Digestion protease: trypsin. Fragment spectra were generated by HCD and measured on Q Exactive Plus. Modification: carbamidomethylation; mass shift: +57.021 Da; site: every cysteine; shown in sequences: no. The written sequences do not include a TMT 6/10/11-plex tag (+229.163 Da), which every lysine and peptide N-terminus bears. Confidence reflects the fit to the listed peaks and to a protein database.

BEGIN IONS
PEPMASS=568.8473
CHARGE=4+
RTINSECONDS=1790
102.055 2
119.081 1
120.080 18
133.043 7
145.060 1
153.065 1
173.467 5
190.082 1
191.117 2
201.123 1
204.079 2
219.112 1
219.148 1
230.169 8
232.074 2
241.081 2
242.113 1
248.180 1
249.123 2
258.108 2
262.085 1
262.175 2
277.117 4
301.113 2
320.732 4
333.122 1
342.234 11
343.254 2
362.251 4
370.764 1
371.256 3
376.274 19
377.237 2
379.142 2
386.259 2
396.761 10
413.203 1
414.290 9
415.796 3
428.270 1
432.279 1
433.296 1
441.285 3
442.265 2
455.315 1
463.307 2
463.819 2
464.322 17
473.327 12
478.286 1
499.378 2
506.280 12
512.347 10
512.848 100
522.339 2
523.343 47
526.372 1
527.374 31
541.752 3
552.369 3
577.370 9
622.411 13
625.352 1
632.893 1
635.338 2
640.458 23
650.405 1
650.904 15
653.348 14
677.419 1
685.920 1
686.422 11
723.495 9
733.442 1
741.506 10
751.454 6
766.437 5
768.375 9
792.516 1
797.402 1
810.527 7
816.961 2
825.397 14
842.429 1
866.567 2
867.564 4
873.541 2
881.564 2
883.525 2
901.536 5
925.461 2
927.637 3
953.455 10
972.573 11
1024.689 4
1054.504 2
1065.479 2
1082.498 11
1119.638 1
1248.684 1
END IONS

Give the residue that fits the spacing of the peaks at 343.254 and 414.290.
The distance between the peaks is 71.036, which fits the residue mass of alanine (A), 71.037.

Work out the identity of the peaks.
102.055 is imm. E, 120.080 is imm. F, 133.043 is imm. C(cam), 191.117 is internal AF-28, 204.079 is internal CA-28, 219.112 is internal AF, 230.169 is whole tag, 232.074 is internal CA, 249.123 is internal FE-28, 262.085 is internal TC, 277.117 is internal FE, 333.122 is internal TCA, 342.234 is y5(3+), 343.254 is b1, 376.274 is y1, 379.142 is internal CAF, 414.290 is b2, 415.796 is y3(2+), 455.315 is y2-18, 464.322 is y4(2+), 473.327 is y2, 499.378 is a3, 512.848 is y5(2+), 527.374 is b3, 552.369 is internal PPK, 577.370 is y6(2+), 640.458 is b4, 650.904 is y7(2+), 677.419 is y8-18(2+), 686.422 is y8(2+), 723.495 is b5-18, 741.506 is b5, 766.437 is y9(2+), 816.961 is y10(2+), 873.541 is a6, 883.525 is b6-18, 901.536 is b6, 927.637 is y4, 972.573 is b7, 1024.689 is y5, 1119.638 is b8, 1248.684 is b9

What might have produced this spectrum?
#1 IAILTCAFEPPKPK: confident

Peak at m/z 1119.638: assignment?
For m/z 1119.638, the assignment is b8: the first 8 residues (IAILTCAF), charge 1+.

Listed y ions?
y1, y2, y3, y4, y5, y6, y7, y8, y9 and y10.

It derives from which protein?
T-complex protein 1 subunit epsilon (CTHT_0044220, G0S918, Chaetomium thermophilum), residues 254 to 267.

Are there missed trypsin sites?
No missed cleavages.